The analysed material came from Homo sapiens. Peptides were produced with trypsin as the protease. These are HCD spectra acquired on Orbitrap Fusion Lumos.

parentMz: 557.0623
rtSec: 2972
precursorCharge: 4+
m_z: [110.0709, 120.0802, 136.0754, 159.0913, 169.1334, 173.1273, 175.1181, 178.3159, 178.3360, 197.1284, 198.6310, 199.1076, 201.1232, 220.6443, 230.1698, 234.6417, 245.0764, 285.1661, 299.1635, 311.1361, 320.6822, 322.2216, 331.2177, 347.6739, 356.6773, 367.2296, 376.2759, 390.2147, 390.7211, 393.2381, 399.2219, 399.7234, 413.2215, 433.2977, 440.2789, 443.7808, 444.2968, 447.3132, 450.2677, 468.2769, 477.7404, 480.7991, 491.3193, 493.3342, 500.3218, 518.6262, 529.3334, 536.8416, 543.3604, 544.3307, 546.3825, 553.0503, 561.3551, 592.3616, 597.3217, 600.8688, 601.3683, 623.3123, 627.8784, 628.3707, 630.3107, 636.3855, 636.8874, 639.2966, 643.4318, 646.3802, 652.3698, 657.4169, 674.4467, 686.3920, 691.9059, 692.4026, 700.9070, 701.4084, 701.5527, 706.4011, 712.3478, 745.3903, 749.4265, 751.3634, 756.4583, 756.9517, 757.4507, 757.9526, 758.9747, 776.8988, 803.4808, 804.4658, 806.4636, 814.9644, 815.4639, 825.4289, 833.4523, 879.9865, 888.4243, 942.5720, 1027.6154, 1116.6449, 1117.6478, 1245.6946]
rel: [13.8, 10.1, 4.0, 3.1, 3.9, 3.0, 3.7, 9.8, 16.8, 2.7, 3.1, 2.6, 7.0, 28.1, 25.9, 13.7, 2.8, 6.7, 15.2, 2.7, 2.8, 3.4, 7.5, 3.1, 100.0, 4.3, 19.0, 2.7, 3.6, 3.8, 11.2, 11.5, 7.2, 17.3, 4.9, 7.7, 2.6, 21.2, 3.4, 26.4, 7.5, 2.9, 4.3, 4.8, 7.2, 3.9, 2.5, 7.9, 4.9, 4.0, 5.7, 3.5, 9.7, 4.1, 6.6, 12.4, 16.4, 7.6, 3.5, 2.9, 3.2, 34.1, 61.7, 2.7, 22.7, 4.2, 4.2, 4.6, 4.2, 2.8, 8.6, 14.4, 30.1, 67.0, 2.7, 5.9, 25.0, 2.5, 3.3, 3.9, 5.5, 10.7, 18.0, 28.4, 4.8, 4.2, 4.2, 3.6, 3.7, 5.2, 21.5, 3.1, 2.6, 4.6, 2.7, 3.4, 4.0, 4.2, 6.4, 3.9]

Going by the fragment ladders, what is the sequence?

Since the precursor at m/z 557.0623 has charge 4+, its neutral mass is 2224.220 Da.

The y ions, taken from the C-terminus, build up from water plus a proton (19.018):
y1 376.2759: +357.2581 = K(+229.16)
y2 433.2977: +57.0218 = G
y3 561.3551: +128.0574 = Q
y4 674.4467: +113.0916 = L/I
y5 803.4808: +129.0341 = E
The last y ion falls 1421.75 short of MH+, which corresponds to a gap, not read here

b series, N-terminal residue first, counted from a proton (1.007):
b1 331.2177: +330.2104 = T with the terminal +229.16
b2 468.2769: +137.0592 = H
b3 597.3217: +129.0448 = E
b4 712.3478: +115.0261 = D
b5 825.4289: +113.0811 = L/I

b 825.4289 plus y 803.4808 differs from the neutral mass plus two protons by 597.32 = a gap, not read here

That gives (+229.16)-THEDL{597.32}ELQGK(+229.16); these steps do not settle the rest. Each L may be isoleucine.

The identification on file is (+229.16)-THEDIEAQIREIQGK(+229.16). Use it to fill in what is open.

597.32 Da is EAQIR, whose residues add up to 597.323.
Its calculated mass is 2224.222 Da, and the precursor gives 2224.220.

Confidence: 99%
Peaks accounted for: immonium H (110.0709), cleaved tag (230.1698), b2^2 (234.6417), int. ED (245.0764), b3^2 (299.1635), b1 (331.2177), b4-H2O^2 (347.6739), b4^2 (356.6773), y1 (376.2759), y5-H2O^2 (393.2381), b5^2 (413.2215), y2 (433.2977), a2 (440.2789), b2-H2O (450.2677), b2 (468.2769), b6^2 (477.7404), y7^2 (536.8416), y3-NH3 (544.3307), y3 (561.3551), y8-NH3^2 (592.3616), b3 (597.3217), y8^2 (600.8688), y8^2 iso1 (601.3683), y9-NH3^2 (627.8784), y9^2 (636.3855), y4-NH3 (657.4169), y4 (674.4467), y10-H2O^2 (691.9059), y10-NH3^2 (692.4026), y10^2 (700.9070), b4 (712.3478), y11^2 (757.4507), y11^2 iso1 (757.9526), y5 (803.4808), y12^2 (814.9644), b5 (825.4289)